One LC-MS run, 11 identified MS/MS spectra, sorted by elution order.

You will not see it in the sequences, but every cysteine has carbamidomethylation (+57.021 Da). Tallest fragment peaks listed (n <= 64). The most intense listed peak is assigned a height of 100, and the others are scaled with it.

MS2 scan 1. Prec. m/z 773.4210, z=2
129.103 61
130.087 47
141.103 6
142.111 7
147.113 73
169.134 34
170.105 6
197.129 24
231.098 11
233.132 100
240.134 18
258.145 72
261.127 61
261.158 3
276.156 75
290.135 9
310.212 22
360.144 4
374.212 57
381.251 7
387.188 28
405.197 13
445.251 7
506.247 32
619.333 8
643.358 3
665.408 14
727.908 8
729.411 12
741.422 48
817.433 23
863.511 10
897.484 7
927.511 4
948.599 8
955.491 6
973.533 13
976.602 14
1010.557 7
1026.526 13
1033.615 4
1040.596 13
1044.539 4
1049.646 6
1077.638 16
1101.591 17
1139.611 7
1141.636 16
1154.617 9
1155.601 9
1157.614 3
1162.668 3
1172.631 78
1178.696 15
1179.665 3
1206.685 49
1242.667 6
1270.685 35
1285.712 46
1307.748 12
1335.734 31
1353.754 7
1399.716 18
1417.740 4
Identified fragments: [(129.103, "y1-H2O"), (130.087, "y1-NH3"), (147.113, "y1"), (197.129, "b2-CH4SO"), (231.098, "internal TE"), (233.132, "a2"), (258.145, "y2-H2O"), (261.127, "b2"), (276.156, "y2"), (310.212, "b3-CH4SO"), (360.144, "internal TEE"), (374.212, "b3"), (381.251, "b4-CH4SO"), (387.188, "y3-H2O"), (405.197, "y3"), (445.251, "b4"), (506.247, "y4"), (619.333, "y5"), (643.358, "y11++"), (665.408, "b6-CH4SO"), (729.411, "b6"), (741.422, "p-CH4SO++"), (817.433, "y7"), (863.511, "b8-CH4SO"), (927.511, "b8"), (973.533, "y8"), (976.602, "b9-CH4SO"), (1040.596, "b9"), (1077.638, "b10-CH4SO"), (1101.591, "y9"), (1141.636, "b10"), (1154.617, "y10-H2O"), (1155.601, "y10-NH3"), (1172.631, "y10"), (1206.685, "b11-CH4SO"), (1270.685, "b11"), (1285.712, "y11"), (1335.734, "b12-CH4SO"), (1399.716, "b12")]
Top candidate: M(+15.99)LIAQRPTLTEEK - 99%
Formula: C66H116N18O22S
Mass error: +2.7 ppm
Bond coverage: 10 of 12
Neutral mass: 1544.827 Da

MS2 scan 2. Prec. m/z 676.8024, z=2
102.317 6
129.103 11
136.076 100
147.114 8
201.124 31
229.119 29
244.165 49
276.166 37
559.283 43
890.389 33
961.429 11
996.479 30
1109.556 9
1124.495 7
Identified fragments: [(136.076, "imm. Y"), (201.124, "a2"), (229.119, "b2"), (276.166, "y2"), (559.283, "y5"), (890.389, "y8"), (961.429, "y9"), (1124.495, "y10")]
Top candidate: DLYASEDPADTR - 90%
Formula: C56H85N15O24
Mass error: +0.8 ppm
Bond coverage: 5 of 11
Neutral mass: 1351.590 Da

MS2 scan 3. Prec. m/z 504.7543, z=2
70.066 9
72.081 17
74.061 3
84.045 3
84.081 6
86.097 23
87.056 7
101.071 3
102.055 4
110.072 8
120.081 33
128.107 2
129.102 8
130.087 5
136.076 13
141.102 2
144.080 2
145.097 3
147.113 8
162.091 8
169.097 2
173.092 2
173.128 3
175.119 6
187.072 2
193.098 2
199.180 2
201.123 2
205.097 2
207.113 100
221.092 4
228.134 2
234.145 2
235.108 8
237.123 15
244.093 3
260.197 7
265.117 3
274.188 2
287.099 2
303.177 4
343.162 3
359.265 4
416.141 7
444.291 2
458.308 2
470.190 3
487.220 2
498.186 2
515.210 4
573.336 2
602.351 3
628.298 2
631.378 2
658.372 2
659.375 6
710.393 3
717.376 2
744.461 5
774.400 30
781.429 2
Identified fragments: [(72.081, "imm. V"), (84.045, "imm. E-H2O"), (84.081, "imm. K-NH3"), (86.097, "imm. L/I"), (87.056, "imm. N"), (102.055, "imm. E"), (120.081, "imm. F"), (129.102, "y1-H2O"), (130.087, "y1-NH3"), (147.113, "y1"), (205.097, "internal FG"), (207.113, "a2"), (235.108, "b2"), (244.093, "internal NE"), (260.197, "y2"), (287.099, "internal GDN"), (343.162, "internal NEV"), (359.265, "y3"), (416.141, "internal GDNE"), (602.351, "y5"), (717.376, "y6"), (774.400, "y7")]
Top candidate: SFGDNEVLK - 99%
Formula: C44H69N11O16
Mass error: +1.7 ppm
Bond coverage: 6 of 8
Neutral mass: 1007.494 Da

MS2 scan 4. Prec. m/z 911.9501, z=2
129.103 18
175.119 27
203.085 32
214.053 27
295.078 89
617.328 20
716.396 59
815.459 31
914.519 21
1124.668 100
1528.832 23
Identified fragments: [(129.103, "y1-H2O"), (295.078, "b2"), (617.328, "y5"), (716.396, "y6"), (815.459, "y7"), (914.519, "y8"), (1124.668, "y10"), (1528.832, "y14")]
Top candidate: M(+15.99)M(+15.99)TSDTPLVVVENVQK - 90%
Formula: C76H131N19O28S2
Mass error: +0.2 ppm
Bond coverage: 6 of 15
Neutral mass: 1821.886 Da

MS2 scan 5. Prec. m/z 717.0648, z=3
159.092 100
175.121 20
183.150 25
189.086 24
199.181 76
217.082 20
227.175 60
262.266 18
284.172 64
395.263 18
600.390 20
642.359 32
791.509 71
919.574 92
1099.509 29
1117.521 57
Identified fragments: [(159.092, "imm. W"), (189.086, "internal DT-CO"), (199.181, "internal II-CO"), (217.082, "internal DT"), (227.175, "internal II"), (284.172, "y2"), (395.263, "internal PLAI"), (642.359, "b6"), (791.509, "y7"), (919.574, "y9"), (1099.509, "b10-H2O"), (1117.521, "b10")]
Top candidate: VRVADTWSDSLGAPLAIIHK - 90%
Formula: C97H157N27O28
Mass error: +1.6 ppm
Bond coverage: 5 of 19
Neutral mass: 2148.173 Da

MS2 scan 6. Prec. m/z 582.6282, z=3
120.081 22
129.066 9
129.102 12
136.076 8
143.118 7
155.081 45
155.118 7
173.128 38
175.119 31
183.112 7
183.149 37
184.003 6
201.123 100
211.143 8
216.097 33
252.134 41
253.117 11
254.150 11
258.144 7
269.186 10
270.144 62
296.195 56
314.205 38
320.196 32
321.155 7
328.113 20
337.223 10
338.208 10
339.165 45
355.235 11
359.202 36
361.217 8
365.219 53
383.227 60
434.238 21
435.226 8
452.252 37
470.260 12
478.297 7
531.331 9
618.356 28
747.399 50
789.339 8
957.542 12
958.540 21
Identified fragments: [(120.081, "imm. F"), (175.119, "y1"), (216.097, "b2"), (361.217, "y3"), (618.356, "y6"), (747.399, "y7"), (789.339, "b7"), (957.542, "y9")]
Top candidate: TNFPDDVPIESGLVSR - 90%
Formula: C76H120N20O27
Mass error: -0.2 ppm
Bond coverage: 6 of 15
Neutral mass: 1744.863 Da

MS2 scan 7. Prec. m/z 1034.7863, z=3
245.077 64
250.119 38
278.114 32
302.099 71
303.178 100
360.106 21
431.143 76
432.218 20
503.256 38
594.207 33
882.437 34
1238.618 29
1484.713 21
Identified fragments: [(245.077, "internal DE"), (302.099, "b3"), (303.178, "y2"), (360.106, "internal DDE"), (431.143, "b4"), (432.218, "y3"), (503.256, "y4"), (594.207, "b5"), (882.437, "y7"), (1238.618, "y10")]
Top candidate: ADDEYEGGPDQLAEKMDQLDEHLAEQR - 90%
Formula: C128H196N36O52S
Mass error: -4.8 ppm
Bond coverage: 8 of 26
Neutral mass: 3101.337 Da

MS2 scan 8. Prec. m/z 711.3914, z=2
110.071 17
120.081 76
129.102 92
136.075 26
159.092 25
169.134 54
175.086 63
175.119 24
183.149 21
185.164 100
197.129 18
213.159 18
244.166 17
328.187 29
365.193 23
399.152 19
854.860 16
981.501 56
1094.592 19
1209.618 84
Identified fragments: [(110.071, "imm. H"), (175.119, "y1"), (185.164, "a2"), (213.159, "b2"), (328.187, "b3"), (1094.592, "y10"), (1209.618, "y11")]
Top candidate: VLDPAVHAELTTR - 90%
Formula: C62H104N18O20
Mass error: +0.6 ppm
Bond coverage: 3 of 12
Neutral mass: 1420.768 Da

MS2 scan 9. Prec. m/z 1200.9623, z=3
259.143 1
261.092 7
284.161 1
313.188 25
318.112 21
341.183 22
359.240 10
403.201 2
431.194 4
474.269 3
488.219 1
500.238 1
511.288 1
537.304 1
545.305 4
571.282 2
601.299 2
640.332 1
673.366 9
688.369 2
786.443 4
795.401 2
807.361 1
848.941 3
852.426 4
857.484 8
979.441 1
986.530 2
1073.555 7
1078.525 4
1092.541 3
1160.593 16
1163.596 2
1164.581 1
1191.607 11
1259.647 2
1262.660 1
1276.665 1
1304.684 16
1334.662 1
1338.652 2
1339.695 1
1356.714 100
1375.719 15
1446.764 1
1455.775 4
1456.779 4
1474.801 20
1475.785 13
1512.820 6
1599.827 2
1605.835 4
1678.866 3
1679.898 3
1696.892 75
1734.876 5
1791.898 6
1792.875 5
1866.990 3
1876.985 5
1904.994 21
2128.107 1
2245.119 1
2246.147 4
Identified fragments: [(261.092, "internal ME"), (284.161, "internal PVS"), (313.188, "internal AIQ"), (318.112, "internal MEG"), (341.183, "internal PSGV"), (359.240, "y3"), (431.194, "internal AVME"), (474.269, "y4"), (500.238, "internal PVSSE"), (537.304, "internal PSGVPV"), (545.305, "y5"), (640.332, "b7-H2O"), (673.366, "y6"), (688.369, "b14++"), (786.443, "y7"), (795.401, "b8"), (848.941, "y17++"), (852.426, "b9"), (857.484, "y8"), (986.530, "y9"), (1073.555, "y10"), (1078.525, "b11"), (1160.593, "y11"), (1191.607, "b12"), (1259.647, "y12"), (1304.684, "b13"), (1339.695, "y13-NH3"), (1356.714, "y13"), (1375.719, "b14"), (1455.775, "y14"), (1456.779, "b15-H2O"), (1474.801, "b15"), (1512.820, "y15"), (1599.827, "y16"), (1605.835, "b16"), (1678.866, "y17-H2O"), (1696.892, "y17"), (1734.876, "b17"), (1791.898, "b18"), (1866.990, "y19"), (1876.985, "a19"), (1904.994, "b19"), (2128.107, "b22-H2O"), (2245.119, "b23")]
Top candidate: VLTAGESHGPELIAVMEGLPSGVPVSSEAIQADLAR - 99%
Formula: C156H258N42O53S
Mass error: +4.0 ppm
Bond coverage: 25 of 35
Neutral mass: 3599.865 Da

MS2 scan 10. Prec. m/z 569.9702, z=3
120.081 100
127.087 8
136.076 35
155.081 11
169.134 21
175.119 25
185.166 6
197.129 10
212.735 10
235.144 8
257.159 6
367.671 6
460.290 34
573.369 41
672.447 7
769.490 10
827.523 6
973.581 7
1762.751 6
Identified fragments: [(120.081, "imm. F"), (127.087, "internal GP-CO"), (136.076, "imm. Y"), (155.081, "internal GP"), (169.134, "internal PV-CO"), (175.119, "y1"), (197.129, "internal PV"), (235.144, "a2"), (257.159, "y2-NH3"), (460.290, "y4"), (573.369, "y5"), (672.447, "y6"), (769.490, "y7"), (973.581, "y9")]
Top candidate: VYDDEIFGPVLSVVR - 90%
Formula: C79H122N18O24
Mass error: +0.5 ppm
Bond coverage: 6 of 14
Neutral mass: 1706.889 Da

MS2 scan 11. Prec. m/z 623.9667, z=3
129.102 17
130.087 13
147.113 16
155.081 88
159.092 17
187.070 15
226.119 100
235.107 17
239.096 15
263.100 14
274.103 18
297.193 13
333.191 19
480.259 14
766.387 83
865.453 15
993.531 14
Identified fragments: [(129.102, "y1-H2O"), (130.087, "y1-NH3"), (147.113, "y1"), (155.081, "internal PG"), (159.092, "imm. W"), (187.070, "internal DA"), (226.119, "internal PGA"), (235.107, "a2"), (263.100, "b2"), (274.103, "internal DAS"), (333.191, "y2"), (480.259, "y3"), (766.387, "y7"), (865.453, "y8")]
Top candidate: FDASDLMPGAVGAGTFWK - 90%
Formula: C86H124N20O25S
Mass error: +0.8 ppm
Bond coverage: 6 of 17
Neutral mass: 1868.878 Da

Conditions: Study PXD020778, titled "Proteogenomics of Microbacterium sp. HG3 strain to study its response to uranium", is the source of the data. The sample was prepared from Microbacterium sp. Experimental condition: strain: HG3. The digestion used trypsin. The instrument was Q Exactive HF.